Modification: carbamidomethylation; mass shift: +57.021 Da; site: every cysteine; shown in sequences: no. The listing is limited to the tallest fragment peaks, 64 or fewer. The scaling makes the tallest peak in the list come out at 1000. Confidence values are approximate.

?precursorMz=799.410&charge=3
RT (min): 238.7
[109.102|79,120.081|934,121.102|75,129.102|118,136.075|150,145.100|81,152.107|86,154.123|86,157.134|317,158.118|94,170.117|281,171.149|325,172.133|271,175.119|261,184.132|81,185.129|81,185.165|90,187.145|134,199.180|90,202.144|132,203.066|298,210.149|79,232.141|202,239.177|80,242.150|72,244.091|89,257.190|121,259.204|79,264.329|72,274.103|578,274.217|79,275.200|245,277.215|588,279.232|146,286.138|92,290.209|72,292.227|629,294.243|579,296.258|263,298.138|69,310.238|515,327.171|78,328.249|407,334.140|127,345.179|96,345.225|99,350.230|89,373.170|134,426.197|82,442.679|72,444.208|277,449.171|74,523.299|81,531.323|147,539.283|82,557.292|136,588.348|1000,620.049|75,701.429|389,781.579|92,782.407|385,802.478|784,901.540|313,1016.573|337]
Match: SDAVALVDAFDFQDVTLGSVLGR isolated at M+1
Match confidence: good, 90%
Mods: none | Formula: C106H167N27O36 | Calculated monoisotopic mass: 2394.2067 Da | Explained intensity: 49% | Source protein: Peroxisomal acyl-coenzyme A oxidase 1 (ACOX1, Q15067) | Location: 601-623 | Protein's organism: Homo sapiens | Measured neutral mass: 2395.208 Da (M+1 peak)
Labelled peaks: imm F 120.081; internal AL-CO 157.134; y1 175.119; internal AL 185.129; b2 203.066; y2 232.141; internal AVA 242.150; internal QD 244.091; b3 274.103; internal DAV 286.138; internal DAF 334.140; a4 345.179; y3 345.225; b4 373.170; b5-H2O 426.197; b5 444.208; y5 531.323; b6-H2O 539.283; b6 557.292; y6 588.348; y7 701.429; y8 802.478; y9 901.540; y10 1016.573

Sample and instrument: The origin of the sample is Homo sapiens. Protease used: trypsin. Fragment ions were generated by HCD.